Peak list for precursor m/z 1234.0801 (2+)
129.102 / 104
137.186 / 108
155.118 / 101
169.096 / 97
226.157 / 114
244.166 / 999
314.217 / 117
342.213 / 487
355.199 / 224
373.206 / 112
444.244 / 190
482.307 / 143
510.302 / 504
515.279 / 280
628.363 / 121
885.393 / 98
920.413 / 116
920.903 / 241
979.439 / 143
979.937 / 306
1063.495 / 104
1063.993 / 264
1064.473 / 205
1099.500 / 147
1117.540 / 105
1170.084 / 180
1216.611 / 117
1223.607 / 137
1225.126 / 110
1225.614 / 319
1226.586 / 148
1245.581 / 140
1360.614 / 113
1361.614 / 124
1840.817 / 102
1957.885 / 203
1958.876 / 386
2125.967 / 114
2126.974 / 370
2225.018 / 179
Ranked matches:
1) KAAAPAPEEELDEC[+57.0215]EQALAAEPK (fairly confident)
Modifications: carbamidomethylation on C14
Formula: C104H167N27O40S
Calculated monoisotopic mass: 2466.1584 Da
Explained intensity: 66%
Backbone bonds with an ion: 9 of 22
Precursor neutral mass: 2466.146 Da
Order taken from the database: K1-A4, P5-A6, P7-L11, E13-A17, P22-K23
Fragment ions: 244.166 y(2) +PK, 373.206 y(3) +E, 444.244 y(4) +A, 515.279 y(5) +A, 628.363 y(6) +L, 1245.581 y(11), 1360.614 y(12) +D, 1957.885 y(17), 979.439 y(17)^2+, 2125.967 y(19) +PA, 1063.495 y(19)^2+, 342.213 b(4), 510.302 b(6) +PA, 920.413 b(17)^2+, 129.102 y(1)-H2O, 226.157 y(2)-H2O, 355.199 y(3)-H2O, 1099.500 y(10)-NH3, 314.217 a(4), 482.307 a(6), 169.096 int. AP, 979.937 y(17)^2+ isotope, 1361.614 y(12) isotope, 1958.876 y(17) isotope

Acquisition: The biological material was derived from Bos taurus. Sample details: strain: Holstein; material: rumen epithelium. For digestion, trypsin was used. The measurements used Q Exactive HF as the mass spectrometer and HCD for fragmentation.